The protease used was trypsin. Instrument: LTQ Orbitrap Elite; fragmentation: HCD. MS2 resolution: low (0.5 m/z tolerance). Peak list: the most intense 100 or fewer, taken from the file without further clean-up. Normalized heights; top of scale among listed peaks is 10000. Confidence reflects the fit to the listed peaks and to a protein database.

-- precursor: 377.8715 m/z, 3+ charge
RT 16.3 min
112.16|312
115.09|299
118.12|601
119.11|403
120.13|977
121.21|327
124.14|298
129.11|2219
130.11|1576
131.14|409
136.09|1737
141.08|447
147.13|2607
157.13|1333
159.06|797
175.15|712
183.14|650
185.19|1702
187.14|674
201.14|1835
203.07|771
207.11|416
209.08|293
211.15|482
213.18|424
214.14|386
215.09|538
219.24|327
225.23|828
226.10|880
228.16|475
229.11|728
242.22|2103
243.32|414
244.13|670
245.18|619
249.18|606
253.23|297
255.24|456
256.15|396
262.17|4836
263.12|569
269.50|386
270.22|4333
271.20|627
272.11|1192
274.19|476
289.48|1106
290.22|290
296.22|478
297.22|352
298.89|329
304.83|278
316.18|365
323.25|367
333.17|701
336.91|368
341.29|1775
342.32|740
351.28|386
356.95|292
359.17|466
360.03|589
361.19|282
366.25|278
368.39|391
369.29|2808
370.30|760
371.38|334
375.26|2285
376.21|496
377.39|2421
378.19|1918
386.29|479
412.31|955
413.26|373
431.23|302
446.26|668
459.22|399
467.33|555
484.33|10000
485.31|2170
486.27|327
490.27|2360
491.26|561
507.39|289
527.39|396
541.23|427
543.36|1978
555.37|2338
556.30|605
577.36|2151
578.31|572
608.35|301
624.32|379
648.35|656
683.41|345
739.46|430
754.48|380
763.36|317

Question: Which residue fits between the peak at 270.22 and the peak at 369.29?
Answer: A gap of 99.07 fits valine (V), residue mass 99.07.

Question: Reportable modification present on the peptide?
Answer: No, none.

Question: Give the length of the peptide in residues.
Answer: 10 amino acid residues.

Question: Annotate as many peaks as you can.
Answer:
147.13 → y1 +K
262.17 → y2 +D
375.26 → y3 +I
490.27 → y4 +D
577.36 → y5 +S
289.48 → y5^2
648.35 → y6 +A
763.36 → y7 +D
270.22 → b2 +RI
136.09 → b2^2
369.29 → b3 +V
185.19 → b3^2
484.33 → b4 +D
555.37 → b5 +A
242.22 → a2
341.29 → a3
129.11 → a1 or y1-H2O
370.30 → b3 iso1
376.21 → y3 iso1
485.31 → b4 iso1
491.26 → y4 iso1
556.30 → b5 iso1
578.31 → y5 iso1

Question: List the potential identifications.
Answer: RIVDASDIDK, 0.99

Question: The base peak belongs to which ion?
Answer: The identity of the m/z 484.33 peak is b4: the first 4 residues (RIVD), charge 1+.

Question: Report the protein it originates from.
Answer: Ribosomal RNA small subunit methyltransferase A (rsmA, B8I4K5, Ruminiclostridium cellulolyticum), residues 34 to 43.